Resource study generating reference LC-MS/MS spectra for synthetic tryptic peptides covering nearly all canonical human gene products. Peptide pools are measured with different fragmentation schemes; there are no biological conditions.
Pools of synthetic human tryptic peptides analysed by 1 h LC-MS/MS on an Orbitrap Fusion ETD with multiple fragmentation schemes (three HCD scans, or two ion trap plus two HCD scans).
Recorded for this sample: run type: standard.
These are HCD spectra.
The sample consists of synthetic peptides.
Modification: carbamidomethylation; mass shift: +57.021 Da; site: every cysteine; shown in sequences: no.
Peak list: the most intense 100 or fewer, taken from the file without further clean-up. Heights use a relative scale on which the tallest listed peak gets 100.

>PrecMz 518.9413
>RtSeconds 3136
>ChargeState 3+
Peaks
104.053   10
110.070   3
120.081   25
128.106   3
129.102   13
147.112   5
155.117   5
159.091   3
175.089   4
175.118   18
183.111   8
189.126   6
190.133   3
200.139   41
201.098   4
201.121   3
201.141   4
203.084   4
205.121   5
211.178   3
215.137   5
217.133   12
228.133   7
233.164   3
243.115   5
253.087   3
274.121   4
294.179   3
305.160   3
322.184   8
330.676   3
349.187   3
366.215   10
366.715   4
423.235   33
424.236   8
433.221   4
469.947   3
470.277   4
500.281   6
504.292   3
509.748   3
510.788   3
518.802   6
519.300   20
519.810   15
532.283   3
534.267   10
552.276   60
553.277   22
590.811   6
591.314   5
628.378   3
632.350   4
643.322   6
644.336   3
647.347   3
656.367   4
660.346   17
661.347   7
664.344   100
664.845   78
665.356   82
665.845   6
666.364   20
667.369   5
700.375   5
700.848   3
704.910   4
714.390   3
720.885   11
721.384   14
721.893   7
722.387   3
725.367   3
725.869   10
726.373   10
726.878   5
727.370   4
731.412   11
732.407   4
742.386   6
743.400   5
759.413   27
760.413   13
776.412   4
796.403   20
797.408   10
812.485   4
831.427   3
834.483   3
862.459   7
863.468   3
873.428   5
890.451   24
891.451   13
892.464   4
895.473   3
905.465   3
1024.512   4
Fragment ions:
175.118: y1 +R
322.184: y2 +F
423.235: y3 +T
552.276: y4 +E
665.356: y5 +L
796.403: y6 +M
895.473: y7 +V
1024.512: y8 +E
590.811: y9 2+ +R
664.344: y10 2+ +F
720.885: y11 2+ +L
228.133: b2 +NL
660.346: b5 +FRE
330.676: b5 2+
759.413: b6 +V
890.451: b7 +M
305.160: y2-NH3
534.267: y4-H2O
647.347: y5-H2O
643.322: b5-NH3
742.386: b6-NH3
873.428: b7-NH3
200.139: a2
632.350: a5
862.459: a7
433.221: internal FRE
532.283: internal FREV
104.053: immonium M
120.081: immonium F
201.141: a2 isotope
424.236: y3 isotope
553.277: y4 isotope
591.314: y9 2+ isotope
661.347: b5 isotope
664.845: y10 2+ isotope
666.364: y5 isotope
667.369: y5 2nd isotope
721.384: y11 2+ isotope
760.413: b6 isotope
797.408: y6 isotope
863.468: a7 isotope
891.451: b7 isotope
ID: NLFREVMLETFR [99%]
Modified residues: none
Share of listed intensity explained: 72%
Backbone bonds with an ion: 11 of 11
Observed mass: 1553.802 Da
Stretches of unproven order: none